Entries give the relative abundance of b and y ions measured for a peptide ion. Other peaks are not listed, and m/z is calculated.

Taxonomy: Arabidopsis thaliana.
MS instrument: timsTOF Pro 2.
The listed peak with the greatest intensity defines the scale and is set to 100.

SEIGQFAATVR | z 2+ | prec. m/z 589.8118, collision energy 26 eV
    217.082 23.6 <b(2)>
    274.187 48.1 <y(2)>
    375.235 43.5 <y(3)>
    387.187 32.9 <b(4)>
    446.272 29.5 <y(4)>
    515.246 3.8 <b(5)>
    517.309 48.5 <y(5)>
    662.314 36.7 <b(6)>
    664.378 48.5 <y(6)>
    792.436 21.9 <y(7)>
    849.458 100.0 <y(8)>
    905.436 28.7 <b(9)>
    962.542 30.4 <y(9)>

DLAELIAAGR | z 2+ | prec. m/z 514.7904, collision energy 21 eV
    229.118 50.9 <b(2)>
    232.140 36.5 <y(2)>
    300.155 19.8 <b(3)>
    303.178 25.5 <y(3)>
    374.215 47.2 <y(4)>
    429.198 48.7 <b(4)>
    487.299 51.9 <y(5)>
    542.282 20.1 <b(5)>
    600.383 57.9 <y(6)>
    655.366 24.2 <b(6)>
    726.403 22.0 <b(7)>
    729.425 32.4 <y(7)>
    800.462 100.0 <y(8)>

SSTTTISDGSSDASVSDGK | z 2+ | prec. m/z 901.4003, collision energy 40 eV
    319.161 87.8 <y(3)>
    377.167 41.7 <b(4)>
    406.193 51.1 <y(4)>
    478.214 30.2 <b(5)>
    505.262 51.1 <y(5)>
    591.298 68.4 <b(6)>
    592.294 26.6 <y(6)>
    663.331 53.2 <y(7)>
    778.358 32.4 <y(8)>
    793.357 68.4 <b(8)>
    865.390 100.0 <y(9)>
    937.411 32.4 <b(10)>
    1009.443 43.2 <y(11)>
    1124.470 29.5 <y(12)>
    1211.502 46.0 <y(13)>
    1297.539 32.4 <b(14)>
    1324.586 33.1 <y(14)>
    1425.634 32.4 <y(15)>

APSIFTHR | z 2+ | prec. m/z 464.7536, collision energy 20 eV
    413.226 74.0 <y(3)>
    560.294 55.7 <y(4)>
    673.378 30.5 <y(5)>
    754.388 39.7 <b(7)>
    760.410 100.0 <y(6)>
    857.463 48.1 <y(7)>

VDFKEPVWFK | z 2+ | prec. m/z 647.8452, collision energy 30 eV
    676.382 100.0 <y(5)>
    716.361 26.8 <b(6)>
    805.424 28.3 <y(6)>
    815.430 57.5 <b(7)>
    933.519 52.7 <y(7)>
    1195.615 59.9 <y(9)>